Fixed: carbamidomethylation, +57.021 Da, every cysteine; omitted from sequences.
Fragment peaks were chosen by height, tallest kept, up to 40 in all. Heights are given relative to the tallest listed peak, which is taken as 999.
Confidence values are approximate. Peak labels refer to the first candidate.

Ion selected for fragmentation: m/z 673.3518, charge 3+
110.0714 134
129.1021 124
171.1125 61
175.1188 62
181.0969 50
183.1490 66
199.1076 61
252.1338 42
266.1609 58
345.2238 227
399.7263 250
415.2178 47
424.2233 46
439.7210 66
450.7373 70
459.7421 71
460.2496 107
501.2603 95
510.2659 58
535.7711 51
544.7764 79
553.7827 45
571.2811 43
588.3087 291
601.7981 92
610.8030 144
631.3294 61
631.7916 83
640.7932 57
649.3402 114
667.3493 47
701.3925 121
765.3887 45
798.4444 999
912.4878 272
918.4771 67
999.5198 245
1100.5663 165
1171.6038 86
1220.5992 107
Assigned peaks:
mz,ion
175.12,y1 +R
345.22,y3 +GL
460.25,y4 +D
588.31,y5 +Q
701.39,y6 +I
798.44,y7 +P
399.73,y7++
912.49,y8 +N
999.52,y9 +S
1100.57,y10 +T
1171.60,y11 +A
266.16,b2 +HK
649.34,b6
424.22,b8++ +PT
918.48,b9 +A
459.74,b9++
510.27,b10++ +T
553.78,b11++ +S
1220.60,b12 +N
610.80,b12++
571.28,y5-NH3
631.33,b6-H2O
415.22,b8-H2O++
450.74,b9-H2O++
501.26,b10-H2O++
544.78,b11-H2O++
601.80,b12-H2O++
667.35,precursor-H2O+++
171.11,internal GL
181.10,internal PT-H2O
199.11,internal PT
110.07,imm H
Proposed peptide: HKQGPTPTATSNPIQDGLR [99%]
PTMs: none | Mass error: -0.3 ppm | Matched intensity: 89% | Cleavages seen: 12 of 18 | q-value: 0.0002 | Species: Homo sapiens | Order not fixed by the main ion series: H1-K2, Q3-T6, P7-T8, G17-L18

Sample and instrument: Sample: Homo sapiens. Sample conditions: material: right atrium biopsy; clinical group: mitral valve regurgitation; fraction: 9. The peptides result from digestion with trypsin. For these measurements the instrument was Q Exactive and fragmentation was done by HCD.